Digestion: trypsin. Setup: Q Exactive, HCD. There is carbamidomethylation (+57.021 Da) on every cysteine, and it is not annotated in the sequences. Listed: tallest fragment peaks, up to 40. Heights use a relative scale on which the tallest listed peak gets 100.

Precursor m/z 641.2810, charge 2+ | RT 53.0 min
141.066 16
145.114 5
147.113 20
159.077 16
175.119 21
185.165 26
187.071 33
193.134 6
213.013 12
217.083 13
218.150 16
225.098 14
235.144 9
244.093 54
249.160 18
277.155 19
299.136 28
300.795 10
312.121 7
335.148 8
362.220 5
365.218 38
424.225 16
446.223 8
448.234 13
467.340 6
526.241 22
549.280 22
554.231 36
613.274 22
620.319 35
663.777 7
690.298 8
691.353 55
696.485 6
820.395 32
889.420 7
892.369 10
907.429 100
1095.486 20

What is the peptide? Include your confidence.
* GEGMSQ(deam)AATICR	99%

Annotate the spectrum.
ion	m/z
a2	159.08
y1	175.12
b2	187.07
int SQ(deam)	217.08
b3	244.09
y2	335.15
y3	448.23
y4	549.28
y5	620.32
y6	691.35
y7	820.40
y8-H2O	889.42
y8	907.43
y10	1095.49

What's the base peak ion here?
It is y8 at m/z 907.429: the last 8 residues (SQAATICR), charge 1+.

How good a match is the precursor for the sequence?
A theoretical m/z of 641.2817 puts the error at -1.1 ppm.

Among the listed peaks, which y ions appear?
y1, y2, y3, y4, y5, y6, y7, y8 and y10.

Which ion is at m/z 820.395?
The peak at m/z 820.395 comes from y7, that is, the last 7 residues (QAATICR), charge 1+.